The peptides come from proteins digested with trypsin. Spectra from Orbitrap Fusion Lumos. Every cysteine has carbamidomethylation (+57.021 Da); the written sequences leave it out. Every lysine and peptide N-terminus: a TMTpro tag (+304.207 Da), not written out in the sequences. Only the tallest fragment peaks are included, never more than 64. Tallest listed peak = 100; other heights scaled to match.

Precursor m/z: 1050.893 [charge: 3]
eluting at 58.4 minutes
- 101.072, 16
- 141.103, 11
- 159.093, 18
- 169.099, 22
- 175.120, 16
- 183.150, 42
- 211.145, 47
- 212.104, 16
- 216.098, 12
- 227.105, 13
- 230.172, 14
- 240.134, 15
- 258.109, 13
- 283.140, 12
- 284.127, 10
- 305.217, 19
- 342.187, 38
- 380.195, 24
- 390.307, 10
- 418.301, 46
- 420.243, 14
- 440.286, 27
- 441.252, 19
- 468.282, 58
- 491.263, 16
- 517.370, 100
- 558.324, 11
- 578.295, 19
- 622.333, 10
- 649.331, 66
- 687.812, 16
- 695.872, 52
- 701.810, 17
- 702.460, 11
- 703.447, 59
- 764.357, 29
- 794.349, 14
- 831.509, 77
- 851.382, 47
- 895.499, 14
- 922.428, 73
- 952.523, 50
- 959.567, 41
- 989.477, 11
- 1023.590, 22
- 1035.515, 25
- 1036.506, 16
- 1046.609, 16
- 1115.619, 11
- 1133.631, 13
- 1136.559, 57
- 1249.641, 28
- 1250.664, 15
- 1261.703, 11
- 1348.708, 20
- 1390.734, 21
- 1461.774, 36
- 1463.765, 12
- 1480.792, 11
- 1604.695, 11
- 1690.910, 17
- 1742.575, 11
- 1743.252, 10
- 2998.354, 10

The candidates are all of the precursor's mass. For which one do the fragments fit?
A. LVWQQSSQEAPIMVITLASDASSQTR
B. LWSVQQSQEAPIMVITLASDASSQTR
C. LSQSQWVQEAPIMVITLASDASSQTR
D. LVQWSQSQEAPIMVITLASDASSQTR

(A)
The matched b and y ions number 21 for A, 17 for B, 16 for C and 19 for D.

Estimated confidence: 99%
Ions assigned: Imm-Q = 101.072, internal-AP-CO = 141.103, Imm-W = 159.093, internal-AP = 169.099, y1 = 175.120, internal-PI-CO = 183.150, internal-PI = 211.145, internal-QS = 216.098, internal-QE = 258.109, tag ion = 305.217, internal-PIM = 342.187, a1 = 390.307, b1 = 418.301, internal-PIMV = 441.252, y4 = 491.263, b2 = 517.370, y5 = 578.295, y6 = 649.331, b3 = 703.447, y7 = 764.357, b4 = 831.509, y8 = 851.382, y9 = 922.428, b5 = 959.567, y10 = 1035.515, b6 = 1046.609, b7-H2O = 1115.619, b7 = 1133.631, y11 = 1136.559, y12 = 1249.641, b8 = 1261.703, y13 = 1348.708, b9 = 1390.734, b10 = 1461.774